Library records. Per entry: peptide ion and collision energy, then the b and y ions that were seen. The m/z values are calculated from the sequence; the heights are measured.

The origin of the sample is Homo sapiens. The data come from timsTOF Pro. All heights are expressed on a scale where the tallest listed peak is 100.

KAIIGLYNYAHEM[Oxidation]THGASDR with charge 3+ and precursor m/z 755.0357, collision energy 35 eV
BEGIN PEAKS
Peak: 313.223, Intensity: 100 [b3]
Peak: 321.651, Intensity: 60 [y6++]
Peak: 426.307, Intensity: 36 [b4]
Peak: 448.215, Intensity: 43 [y4]
Peak: 483.329, Intensity: 52 [b5]
Peak: 505.237, Intensity: 17 [y5]
Peak: 510.214, Intensity: 54 [y9++]
Peak: 578.744, Intensity: 36 [y10++]
Peak: 596.413, Intensity: 31 [b6]
Peak: 614.262, Intensity: 36 [y11++]
Peak: 622.843, Intensity: 37 [b11++]
Peak: 642.295, Intensity: 29 [y6]
Peak: 687.364, Intensity: 44 [b12++]
Peak: 695.794, Intensity: 47 [y12++]
Peak: 743.343, Intensity: 63 [y7]
Peak: 752.815, Intensity: 60 [y13++]
Peak: 759.476, Intensity: 15 [b7]
Peak: 834.347, Intensity: 48 [y14++]
Peak: 873.519, Intensity: 20 [b8]
Peak: 879.935, Intensity: 44 [b15++]
Peak: 890.378, Intensity: 41 [y8]
Peak: 890.889, Intensity: 53 [y15++]
Peak: 919.400, Intensity: 75 [y16++]
Peak: 943.965, Intensity: 49 [b17++]
Peak: 975.942, Intensity: 21 [y17++]
Peak: 1019.421, Intensity: 29 [y9]
Peak: 1032.484, Intensity: 32 [y18++]
Peak: 1044.994, Intensity: 60 [b19++]
Peak: 1068.002, Intensity: 23 [y19++]
Peak: 1107.620, Intensity: 20 [b10]
Peak: 1156.480, Intensity: 38 [y10]
Peak: 1390.580, Intensity: 17 [y12]
END PEAKS

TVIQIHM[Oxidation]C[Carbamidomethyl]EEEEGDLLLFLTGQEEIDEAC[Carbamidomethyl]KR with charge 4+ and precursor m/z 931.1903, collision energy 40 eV
BEGIN PEAKS
Peak: 201.123, Intensity: 34 [b2]
Peak: 314.207, Intensity: 29 [b3]
Peak: 420.226, Intensity: 20 [b7++]
Peak: 442.266, Intensity: 72 [b4]
Peak: 463.245, Intensity: 37 [y3]
Peak: 500.241, Intensity: 46 [b8++]
Peak: 534.282, Intensity: 23 [y4]
Peak: 555.350, Intensity: 26 [b5]
Peak: 564.762, Intensity: 52 [b9++]
Peak: 575.264, Intensity: 36 [y9++]
Peak: 629.284, Intensity: 52 [b10++]
Peak: 639.293, Intensity: 44 [y10++]
Peak: 663.324, Intensity: 21 [y5]
Peak: 667.804, Intensity: 39 [y11++]
Peak: 692.409, Intensity: 15 [b6]
Peak: 693.805, Intensity: 55 [b11++]
Peak: 718.328, Intensity: 34 [y12++]
Peak: 758.326, Intensity: 46 [b12++]
Peak: 774.870, Intensity: 56 [y13++]
Peak: 778.351, Intensity: 100 [y6]
Peak: 786.837, Intensity: 32 [b13++]
Peak: 839.444, Intensity: 13 [b7]
Peak: 844.351, Intensity: 41 [b14++]
Peak: 848.404, Intensity: 95 [y14++]
Peak: 891.435, Intensity: 24 [y7]
Peak: 900.893, Intensity: 35 [b15++]
Peak: 904.946, Intensity: 38 [y15++]
Peak: 957.435, Intensity: 30 [b16++]
Peak: 961.488, Intensity: 34 [y16++]
Peak: 999.475, Intensity: 13 [b8]
Peak: 1013.977, Intensity: 37 [b17++]
Peak: 1018.030, Intensity: 18 [y17++]
Peak: 1020.478, Intensity: 43 [y8]
Peak: 1075.544, Intensity: 29 [y18++]
Peak: 1104.054, Intensity: 41 [y19++]
Peak: 1128.518, Intensity: 20 [b9]
Peak: 1149.521, Intensity: 34 [y9]
Peak: 1168.576, Intensity: 34 [y20++]
Peak: 1233.097, Intensity: 21 [y21++]
Peak: 1257.560, Intensity: 15 [b10]
Peak: 1362.139, Intensity: 30 [y23++]
Peak: 1386.603, Intensity: 23 [b11]
Peak: 1435.648, Intensity: 16 [y12]
Peak: 1548.732, Intensity: 27 [y13]
Peak: 1695.801, Intensity: 32 [y14]
END PEAKS

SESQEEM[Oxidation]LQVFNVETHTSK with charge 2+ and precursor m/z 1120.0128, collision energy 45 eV
BEGIN PEAKS
Peak: 304.114, Intensity: 80 [b3]
Peak: 335.193, Intensity: 48 [y3]
Peak: 472.251, Intensity: 95 [y4]
Peak: 573.299, Intensity: 80 [y5]
Peak: 690.258, Intensity: 21 [b6]
Peak: 702.342, Intensity: 59 [y6]
Peak: 801.410, Intensity: 100 [y7]
Peak: 837.293, Intensity: 18 [b7]
Peak: 915.453, Intensity: 48 [y8]
Peak: 950.377, Intensity: 70 [b8]
Peak: 1062.521, Intensity: 62 [y9]
Peak: 1078.436, Intensity: 25 [b9]
Peak: 1161.590, Intensity: 79 [y10]
Peak: 1177.504, Intensity: 29 [b10]
Peak: 1289.648, Intensity: 79 [y11]
Peak: 1324.573, Intensity: 96 [b11]
Peak: 1402.733, Intensity: 41 [y12]
END PEAKS

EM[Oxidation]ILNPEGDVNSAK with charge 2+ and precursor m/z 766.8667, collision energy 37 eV
BEGIN PEAKS
Peak: 277.085, Intensity: 31 [b2]
Peak: 390.169, Intensity: 33 [b3]
Peak: 419.225, Intensity: 41 [y4]
Peak: 503.253, Intensity: 13 [b4]
Peak: 518.293, Intensity: 32 [y5]
Peak: 617.296, Intensity: 45 [b5]
Peak: 633.320, Intensity: 28 [y6]
Peak: 690.342, Intensity: 36 [y7]
Peak: 714.349, Intensity: 39 [b6]
Peak: 819.384, Intensity: 42 [y8]
Peak: 916.437, Intensity: 100 [y9]
Peak: 1015.440, Intensity: 21 [b9]
Peak: 1030.480, Intensity: 46 [y10]
Peak: 1143.564, Intensity: 23 [y11]
Peak: 1256.648, Intensity: 32 [y12]
END PEAKS

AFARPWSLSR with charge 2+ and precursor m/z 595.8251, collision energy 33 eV
BEGIN PEAKS
Peak: 290.150, Intensity: 78 [b3]
Peak: 375.235, Intensity: 21 [y3]
Peak: 446.251, Intensity: 83 [b4]
Peak: 462.267, Intensity: 42 [y4]
Peak: 648.346, Intensity: 54 [y5]
Peak: 729.383, Intensity: 37 [b6]
Peak: 745.399, Intensity: 100 [y6]
Peak: 816.415, Intensity: 79 [b7]
Peak: 901.500, Intensity: 9 [y7]
Peak: 929.499, Intensity: 49 [b8]
Peak: 972.537, Intensity: 46 [y8]
Peak: 1016.531, Intensity: 54 [b9]
END PEAKS

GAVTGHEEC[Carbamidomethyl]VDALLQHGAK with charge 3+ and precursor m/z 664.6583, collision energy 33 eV
BEGIN PEAKS
Peak: 275.171, Intensity: 44 [y3]
Peak: 327.190, Intensity: 34 [y6++]
Peak: 329.182, Intensity: 24 [b4]
Peak: 383.732, Intensity: 49 [y7++]
Peak: 412.230, Intensity: 96 [y4]
Peak: 419.251, Intensity: 37 [y8++]
Peak: 471.193, Intensity: 34 [b9++]
Peak: 476.764, Intensity: 25 [y9++]
Peak: 520.727, Intensity: 14 [b10++]
Peak: 523.262, Intensity: 42 [b6]
Peak: 540.289, Intensity: 49 [y5]
Peak: 578.240, Intensity: 71 [b11++]
Peak: 606.314, Intensity: 25 [y11++]
Peak: 613.759, Intensity: 30 [b12++]
Peak: 652.305, Intensity: 23 [b7]
Peak: 653.373, Intensity: 100 [y6]
Peak: 670.301, Intensity: 31 [b13++]
Peak: 670.835, Intensity: 42 [y12++]
Peak: 766.457, Intensity: 57 [y7]
Peak: 781.348, Intensity: 18 [b8]
Peak: 803.886, Intensity: 17 [y14++]
Peak: 832.396, Intensity: 27 [y15++]
Peak: 837.494, Intensity: 40 [y8]
Peak: 859.402, Intensity: 17 [b16++]
Peak: 882.920, Intensity: 28 [y16++]
Peak: 887.912, Intensity: 20 [b17++]
Peak: 923.431, Intensity: 15 [b18++]
Peak: 932.455, Intensity: 21 [y17++]
Peak: 941.378, Intensity: 22 [b9]
Peak: 952.521, Intensity: 40 [y9]
Peak: 967.973, Intensity: 37 [y18++]
Peak: 1040.447, Intensity: 11 [b10]
Peak: 1051.589, Intensity: 20 [y10]
Peak: 1155.474, Intensity: 12 [b11]
Peak: 1226.511, Intensity: 17 [b12]
Peak: 1452.679, Intensity: 17 [b14]
Peak: 1469.705, Intensity: 10 [y13]
END PEAKS

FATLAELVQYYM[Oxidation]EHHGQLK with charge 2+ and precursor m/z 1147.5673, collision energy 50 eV
BEGIN PEAKS
Peak: 388.255, Intensity: 27 [y3]
Peak: 433.245, Intensity: 100 [b4]
Peak: 445.277, Intensity: 36 [y4]
Peak: 504.282, Intensity: 85 [b5]
Peak: 582.336, Intensity: 50 [y5]
Peak: 633.324, Intensity: 64 [b6]
Peak: 719.395, Intensity: 22 [y6]
Peak: 746.408, Intensity: 38 [b7]
Peak: 845.477, Intensity: 45 [b8]
Peak: 848.437, Intensity: 23 [y7]
Peak: 973.535, Intensity: 67 [b9]
Peak: 995.473, Intensity: 40 [y8]
Peak: 1158.536, Intensity: 23 [y9]
Peak: 1321.599, Intensity: 37 [y10]
Peak: 1449.658, Intensity: 10 [y11]
Peak: 1548.726, Intensity: 24 [y12]
END PEAKS